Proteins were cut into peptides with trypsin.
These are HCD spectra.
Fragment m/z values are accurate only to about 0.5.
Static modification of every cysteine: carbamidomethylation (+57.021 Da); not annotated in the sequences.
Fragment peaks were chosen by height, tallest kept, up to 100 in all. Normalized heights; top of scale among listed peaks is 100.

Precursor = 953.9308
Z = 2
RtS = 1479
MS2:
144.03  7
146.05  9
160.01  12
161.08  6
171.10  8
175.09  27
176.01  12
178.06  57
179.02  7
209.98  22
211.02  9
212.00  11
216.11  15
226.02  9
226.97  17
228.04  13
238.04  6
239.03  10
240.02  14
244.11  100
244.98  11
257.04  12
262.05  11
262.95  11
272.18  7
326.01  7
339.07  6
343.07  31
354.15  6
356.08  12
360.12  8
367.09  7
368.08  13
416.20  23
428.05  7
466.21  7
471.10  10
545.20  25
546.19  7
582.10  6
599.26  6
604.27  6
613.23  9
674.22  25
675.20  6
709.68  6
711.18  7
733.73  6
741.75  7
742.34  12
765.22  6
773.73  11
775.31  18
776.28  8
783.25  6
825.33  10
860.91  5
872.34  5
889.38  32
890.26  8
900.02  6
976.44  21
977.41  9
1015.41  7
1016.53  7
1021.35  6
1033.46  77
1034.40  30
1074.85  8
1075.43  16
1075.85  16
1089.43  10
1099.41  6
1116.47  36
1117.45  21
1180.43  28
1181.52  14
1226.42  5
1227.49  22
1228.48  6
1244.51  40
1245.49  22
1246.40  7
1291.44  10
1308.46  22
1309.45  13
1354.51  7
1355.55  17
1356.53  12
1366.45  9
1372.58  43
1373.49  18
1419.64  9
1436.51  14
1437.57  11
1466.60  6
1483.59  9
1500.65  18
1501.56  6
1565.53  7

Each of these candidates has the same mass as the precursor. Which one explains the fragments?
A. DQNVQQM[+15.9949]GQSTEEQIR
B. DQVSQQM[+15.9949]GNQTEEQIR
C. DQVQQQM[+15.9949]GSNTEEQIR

Answer: C
Tally of matched b and y ions: 6 for A, 11 for B and 16 for C.

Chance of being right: 99%
Fragment matches: {"y(1)": 175.09, "a(2)": 216.11, "b(2)-H2O": 226.02, "b(2)-NH3": 226.97, "b(2)": 244.11, "b(3)-NH3": 326.01, "b(3)": 343.07, "y(3)": 416.20, "b(4)": 471.10, "y(4)": 545.20, "y(4) iso1": 546.19, "b(5)-NH3": 582.10, "b(5)": 599.26, "y(5)": 674.22, "y(5) iso1": 675.20, "y(6)": 775.31, "y(6) iso1": 776.28, "y(7)-NH3": 872.34, "y(7)": 889.38, "y(7) iso1": 890.26, "y(8)": 976.44, "y(8) iso1": 977.41, "y(9)-H2O": 1015.41, "y(9)": 1033.46, "y(9) iso1": 1034.40, "y(10)": 1180.43, "y(10) iso1": 1181.52, "y(11)-NH3": 1291.44, "y(11)": 1308.46, "y(11) iso1": 1309.45, "y(12)": 1436.51, "y(12) iso1": 1437.57}